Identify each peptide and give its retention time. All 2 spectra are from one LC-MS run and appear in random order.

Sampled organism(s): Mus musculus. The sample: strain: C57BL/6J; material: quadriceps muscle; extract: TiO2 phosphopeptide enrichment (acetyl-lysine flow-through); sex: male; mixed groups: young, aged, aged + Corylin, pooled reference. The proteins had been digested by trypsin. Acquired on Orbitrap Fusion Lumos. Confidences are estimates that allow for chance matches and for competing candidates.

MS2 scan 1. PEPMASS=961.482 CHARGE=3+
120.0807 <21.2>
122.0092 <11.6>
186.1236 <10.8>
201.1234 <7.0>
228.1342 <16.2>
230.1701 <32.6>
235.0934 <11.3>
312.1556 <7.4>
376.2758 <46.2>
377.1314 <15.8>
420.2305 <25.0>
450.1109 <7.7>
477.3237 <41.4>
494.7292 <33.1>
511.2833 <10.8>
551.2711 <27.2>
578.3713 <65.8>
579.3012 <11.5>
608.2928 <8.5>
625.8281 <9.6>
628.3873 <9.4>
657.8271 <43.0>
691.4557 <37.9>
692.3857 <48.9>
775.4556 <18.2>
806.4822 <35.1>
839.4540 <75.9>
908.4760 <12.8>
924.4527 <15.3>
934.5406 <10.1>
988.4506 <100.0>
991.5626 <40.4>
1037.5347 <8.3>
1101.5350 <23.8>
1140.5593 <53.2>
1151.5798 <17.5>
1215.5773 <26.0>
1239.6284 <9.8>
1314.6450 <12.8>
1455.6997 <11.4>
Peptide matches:
1. [TMT6plex]-M[Oxidation]TTLFC[Methylthio]INVLSEVC[Methylthio]GQDITTK[TMT6plex] (almost certain, 99%)
Marked peaks: 376.2758 = y1; 477.3237 = y2; 578.3713 = y3; 691.4557 = y4; 806.4822 = y5; 934.5406 = y6; 991.5626 = y7; 1140.5593 = y8; 1239.6284 = y9; 1455.6997 = y11; 579.3012 = b3; 692.3857 = b4; 839.4540 = b5; 988.4506 = b6; 1101.5350 = b7; 1215.5773 = b8; 1314.6450 = b9; 628.3873 = b4-CH4SO; 775.4556 = b5-CH4SO; 924.4527 = b6-CH4SO; 1037.5347 = b7-CH4SO; 1151.5798 = b8-CH4SO; 201.1234 = internal-LS; 228.1342 = internal-IN; 377.1314 = internal-C[Methylthio]IN; 450.1109 = internal-C[Methylthio]GQD; 120.0807 = imm. F; 230.1701 = intact tag
Retention time: 87.6 min

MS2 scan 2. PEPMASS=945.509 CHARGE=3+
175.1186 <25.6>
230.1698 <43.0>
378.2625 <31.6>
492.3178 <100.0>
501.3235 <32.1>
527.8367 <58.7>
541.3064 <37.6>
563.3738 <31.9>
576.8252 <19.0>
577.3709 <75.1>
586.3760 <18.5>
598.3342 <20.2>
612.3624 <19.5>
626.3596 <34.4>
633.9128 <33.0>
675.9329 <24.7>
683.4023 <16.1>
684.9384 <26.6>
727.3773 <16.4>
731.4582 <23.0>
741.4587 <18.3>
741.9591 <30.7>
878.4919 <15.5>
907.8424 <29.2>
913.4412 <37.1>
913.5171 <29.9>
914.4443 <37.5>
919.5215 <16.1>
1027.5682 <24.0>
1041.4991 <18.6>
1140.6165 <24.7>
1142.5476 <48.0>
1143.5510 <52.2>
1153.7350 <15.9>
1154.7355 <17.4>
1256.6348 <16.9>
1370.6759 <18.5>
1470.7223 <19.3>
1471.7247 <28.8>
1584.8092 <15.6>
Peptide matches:
1. [TMT6plex]-VK[TMT6plex]S[Phospho]LDAVITNLTQGEEYLFR (almost certain, 99%)
Marked peaks: 175.1186 = y1; 598.3342 = y4; 727.3773 = y5; 913.4412 = y7; 1041.4991 = y8; 1142.5476 = y9; 1470.7223 = y12; 541.3064 = b5++; 576.8252 = b6++; 626.3596 = b7++; 378.2625 = b3-H3PO4++; 492.3178 = b5-H3PO4++; 527.8367 = b6-H3PO4++; 1153.7350 = b7-H3PO4; 577.3709 = b7-H3PO4++; 633.9128 = b8-H3PO4++; 741.4587 = b10-H3PO4++; 230.1698 = intact tag; 741.9591 = b10-H3PO4++ iso1; 914.4443 = y7 iso1; 1143.5510 = y9 iso1; 1154.7355 = b7-H3PO4 iso1; 1471.7247 = y12 iso1
Retention time: 85.8 min